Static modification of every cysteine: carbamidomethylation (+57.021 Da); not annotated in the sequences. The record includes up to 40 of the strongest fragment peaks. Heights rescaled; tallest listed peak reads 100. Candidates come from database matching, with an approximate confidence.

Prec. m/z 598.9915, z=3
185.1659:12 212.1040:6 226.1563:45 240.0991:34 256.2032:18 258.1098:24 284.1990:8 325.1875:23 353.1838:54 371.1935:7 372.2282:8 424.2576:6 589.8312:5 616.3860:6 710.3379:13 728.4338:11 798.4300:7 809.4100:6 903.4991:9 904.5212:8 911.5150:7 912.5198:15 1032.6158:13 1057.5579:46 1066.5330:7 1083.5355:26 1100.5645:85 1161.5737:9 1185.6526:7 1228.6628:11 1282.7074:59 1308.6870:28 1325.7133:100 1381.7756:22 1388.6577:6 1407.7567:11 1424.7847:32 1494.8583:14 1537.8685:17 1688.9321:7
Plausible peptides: {"EQIVPKPEEEVAQK[+43.0058]K": 0.40}
Measured neutral mass: 1793.953 Da
Peak annotations: y5 at 616.3860, y9 at 1100.5645, y10 at 1228.6628, y11 at 1325.7133, y12 at 1424.7847, y13 at 1537.8685, b2 at 258.1098, b3 at 371.1935, y9-NH3 at 1083.5355, y11-NH3 at 1308.6870, y12-NH3 at 1407.7567, b2-H2O at 240.0991, b3-H2O at 353.1838, b8-H2O at 903.4991, int(PK) at 226.1563, int(PKPEEE) at 710.3379

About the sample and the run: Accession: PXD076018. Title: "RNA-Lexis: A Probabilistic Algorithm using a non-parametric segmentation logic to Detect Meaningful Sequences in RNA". The biological source of the sample is Homo sapiens. Cleavage enzyme: trypsin. Spectra from Orbitrap Exploris 480. The software merged each recognised isotope cluster into one peak at charge 1.